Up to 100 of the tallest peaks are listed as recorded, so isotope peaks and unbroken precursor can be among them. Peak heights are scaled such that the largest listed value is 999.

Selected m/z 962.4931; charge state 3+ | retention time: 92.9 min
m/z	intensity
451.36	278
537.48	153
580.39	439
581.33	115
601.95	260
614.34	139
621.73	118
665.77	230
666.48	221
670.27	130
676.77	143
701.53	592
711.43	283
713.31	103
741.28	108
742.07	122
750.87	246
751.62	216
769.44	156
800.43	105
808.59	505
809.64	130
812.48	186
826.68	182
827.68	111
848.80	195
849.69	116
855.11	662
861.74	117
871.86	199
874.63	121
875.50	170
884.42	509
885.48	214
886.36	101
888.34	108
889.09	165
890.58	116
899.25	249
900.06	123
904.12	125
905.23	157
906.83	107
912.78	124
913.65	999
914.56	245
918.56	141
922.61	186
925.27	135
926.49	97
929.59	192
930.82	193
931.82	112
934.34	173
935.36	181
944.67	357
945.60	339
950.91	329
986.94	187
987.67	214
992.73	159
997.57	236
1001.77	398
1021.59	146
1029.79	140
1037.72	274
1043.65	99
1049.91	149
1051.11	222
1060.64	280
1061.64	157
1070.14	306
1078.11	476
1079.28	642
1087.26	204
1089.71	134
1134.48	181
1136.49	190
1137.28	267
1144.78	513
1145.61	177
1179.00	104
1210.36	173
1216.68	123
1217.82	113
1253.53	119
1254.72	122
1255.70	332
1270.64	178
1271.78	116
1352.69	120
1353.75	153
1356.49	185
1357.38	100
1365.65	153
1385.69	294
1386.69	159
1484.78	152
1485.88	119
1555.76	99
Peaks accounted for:
614.34 y4
713.31 y5
884.42 y7
997.57 y8
1270.64 y10
1385.69 y11
1484.78 y12
1555.76 y13
537.48 b6++
601.95 b7++
701.53 b9++
750.87 b10++
1001.77 b14++
1087.26 b16++
1210.36 b18++
1356.49 b20++
1078.11 b16-H2O++
808.59 b4 or b11++
885.48 y7 isotope
1271.78 y10 isotope
1386.69 y11 isotope
1485.88 y12 isotope
Putative IDs:
* (tmtpro)-LINYHQEQAVN(deam)C(cam)LLGNVFYER, near certain
Elemental formula: C123[13C]7H198N32[15N]2O38S
Theoretical neutral mass: 2884.4503 Da
Error: +2.5 ppm
Explained intensity: 26%
Source protein: Glycogen debranching enzyme (AGL, P35573)
Location: 388-408
Observed mass: 2884.457 Da
Residues the ladder does not order: L1-Q6, C12-L13, G15-N16, Y19-E20

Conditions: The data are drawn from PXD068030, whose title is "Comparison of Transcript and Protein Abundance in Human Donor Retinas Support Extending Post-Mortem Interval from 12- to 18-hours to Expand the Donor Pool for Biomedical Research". The sample comes from Homo sapiens. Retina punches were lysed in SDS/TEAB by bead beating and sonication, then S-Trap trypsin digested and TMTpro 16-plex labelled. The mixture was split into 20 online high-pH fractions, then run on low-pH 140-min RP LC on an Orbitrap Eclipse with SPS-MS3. The sample: material: retina (macular punch inferior to fovea); mixed in multiplex: post-mortem interval 12 h and 18 h, 7 donors; fraction: high pH fraction 29% acetonitrile. The protein sample was treated with trypsin for digestion. Instrument = Orbitrap Eclipse; fragmentation = CID. MS2 resolution: low (0.5 m/z tolerance).